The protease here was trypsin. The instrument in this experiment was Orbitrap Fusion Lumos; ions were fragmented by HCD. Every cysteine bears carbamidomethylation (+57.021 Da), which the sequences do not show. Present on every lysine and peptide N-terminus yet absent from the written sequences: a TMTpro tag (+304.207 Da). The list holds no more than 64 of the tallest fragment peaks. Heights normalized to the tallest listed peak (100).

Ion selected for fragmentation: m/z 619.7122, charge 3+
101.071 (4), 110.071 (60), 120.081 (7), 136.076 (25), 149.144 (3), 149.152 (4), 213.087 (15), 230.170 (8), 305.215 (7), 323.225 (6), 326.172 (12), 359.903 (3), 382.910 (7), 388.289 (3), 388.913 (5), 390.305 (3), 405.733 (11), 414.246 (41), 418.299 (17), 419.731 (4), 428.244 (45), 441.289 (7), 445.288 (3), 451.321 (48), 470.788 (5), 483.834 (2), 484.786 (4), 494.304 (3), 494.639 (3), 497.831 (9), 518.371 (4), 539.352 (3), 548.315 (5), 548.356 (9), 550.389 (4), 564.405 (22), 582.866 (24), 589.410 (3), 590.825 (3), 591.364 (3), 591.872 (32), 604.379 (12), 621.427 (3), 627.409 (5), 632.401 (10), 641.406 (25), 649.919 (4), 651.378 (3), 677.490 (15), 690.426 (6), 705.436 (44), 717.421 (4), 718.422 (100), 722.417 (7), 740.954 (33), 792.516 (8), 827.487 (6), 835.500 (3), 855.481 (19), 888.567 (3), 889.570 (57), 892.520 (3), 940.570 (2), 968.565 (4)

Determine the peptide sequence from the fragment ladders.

The precursor sits at m/z 619.7122 with charge 3+, so the neutral mass is 1856.115 Da.

Reading the y ions from the C-terminus, with water plus a proton (19.018) as the start:
y1 451.321: +432.303 = K(+304.21)
y2 564.405: +113.084 = L/I
y3 677.490: +113.085 = L/I
y4 792.516: +115.026 = D
y5 889.570: +97.054 = P
Step from the last y ion to MH+: 967.55 = a gap, left open

b ions, from the N-terminus, starting at a proton (1.007):
b1 418.299: +417.292 = L/I with the terminal +304.21
b2 604.379: +186.080 = W
b3 718.422: +114.043 = N
b4 855.481: +137.059 = H
b5 968.565: +113.084 = L/I

Assigned peptide IWNHLPDIIK, theoretical mass 1856.117 Da. Note that the steps do not separate L from I.

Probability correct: 0.99
Fragment matches: y1 = 451.321; y2 = 564.405; y3 = 677.490; y4 = 792.516; y5 = 889.570; y5++ = 445.288; b1 = 418.299; b2 = 604.379; b3 = 718.422; b4 = 855.481; b4++ = 428.244; b5 = 968.565; b5++ = 484.786; b7++ = 590.825; b4-NH3++ = 419.731; a1 = 390.305; a3 = 690.426; a4 = 827.487; a5 = 940.570; int(PD) = 213.087; int(LPD) = 326.172; imm(H) = 110.071; whole tag = 305.215